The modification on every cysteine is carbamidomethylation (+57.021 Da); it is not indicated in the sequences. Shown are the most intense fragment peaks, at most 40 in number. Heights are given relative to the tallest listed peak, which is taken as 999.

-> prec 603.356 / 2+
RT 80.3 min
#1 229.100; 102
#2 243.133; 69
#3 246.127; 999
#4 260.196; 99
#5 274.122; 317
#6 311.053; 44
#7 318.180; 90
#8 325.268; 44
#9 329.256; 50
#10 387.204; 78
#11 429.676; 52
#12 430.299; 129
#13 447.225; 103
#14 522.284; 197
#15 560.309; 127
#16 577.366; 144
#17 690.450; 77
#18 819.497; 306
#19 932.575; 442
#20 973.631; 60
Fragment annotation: y2 +LK 260.196, y4 +GI 430.299, y5 +F 577.366, y6 +I 690.450, y7 +E 819.497, y8 +I 932.575, b2 +CL 274.122, b3 +I 387.204, a2 246.127, int. IE 243.133, int. IFG 318.180, int. EIFG 447.225
Matches:
#1 CLIEIFGILK - 99%
Explained intensity: 81%
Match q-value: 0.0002
Protein: AT-rich interactive domain-containing protein 1A (ARID1A, O14497)
Location: 1723-1732
Taxon: Homo sapiens
Order not fixed by the main ion series: C1-L2, G7-I8, L9-K10

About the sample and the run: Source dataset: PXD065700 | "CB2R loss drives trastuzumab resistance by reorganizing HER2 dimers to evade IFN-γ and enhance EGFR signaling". The material is from Homo sapiens. The sample: strain: HEK293T; material: cells; genotype: wild type. Proteolytic enzyme: trypsin. The fragmentation method was HCD, and the measurements were made on Q Exactive.